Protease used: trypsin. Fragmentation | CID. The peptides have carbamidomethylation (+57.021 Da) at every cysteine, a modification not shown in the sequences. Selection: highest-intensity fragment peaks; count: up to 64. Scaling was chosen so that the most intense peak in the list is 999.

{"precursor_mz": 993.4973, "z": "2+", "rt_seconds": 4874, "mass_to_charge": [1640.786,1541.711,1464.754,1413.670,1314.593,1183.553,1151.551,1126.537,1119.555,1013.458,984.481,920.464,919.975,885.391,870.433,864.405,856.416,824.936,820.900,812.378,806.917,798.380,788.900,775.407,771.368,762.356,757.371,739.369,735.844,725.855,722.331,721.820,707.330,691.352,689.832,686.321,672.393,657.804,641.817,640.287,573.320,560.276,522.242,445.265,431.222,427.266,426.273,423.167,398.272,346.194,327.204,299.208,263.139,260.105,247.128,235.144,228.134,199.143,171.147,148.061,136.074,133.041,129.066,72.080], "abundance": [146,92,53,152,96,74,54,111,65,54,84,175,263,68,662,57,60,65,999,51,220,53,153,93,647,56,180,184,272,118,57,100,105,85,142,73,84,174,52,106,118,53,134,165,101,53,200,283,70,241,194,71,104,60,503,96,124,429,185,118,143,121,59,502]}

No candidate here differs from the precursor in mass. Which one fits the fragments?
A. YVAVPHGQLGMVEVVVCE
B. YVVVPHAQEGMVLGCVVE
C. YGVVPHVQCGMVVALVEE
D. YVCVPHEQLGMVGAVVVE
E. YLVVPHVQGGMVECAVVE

D fits best.

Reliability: 0.99
Peaks accounted for: b15(2+) = 820.900, b16(2+) = 870.433, b14(2+) = 771.368, y2 = 247.128, imm(V) = 72.080, internal VV = 199.143, b3 = 423.167, b13(2+) = 735.844, b17(2+) = 919.975, y3 = 346.194, internal VGAV = 327.204, internal VV-CO = 171.147, b11(2+) = 657.804, y4 = 445.265, b12 = 1413.670, b15 = 1640.786, imm(Y) = 136.074, b4 = 522.242, internal VGA = 228.134, y1 = 148.061, y6 = 573.320, b9 = 1126.537, b12(2+) = 707.330, b2 = 263.139, a2 = 235.144, b11 = 1314.593, b14 = 1541.711, p-H2O(2+) = 984.481, y7 = 672.393, b10 = 1183.553, b7 = 885.391, internal VC = 260.105, internal GA = 129.066, b14-H2O(2+) = 762.356, b8 = 1013.458, y14 = 1464.754, b15-NH3(2+) = 812.378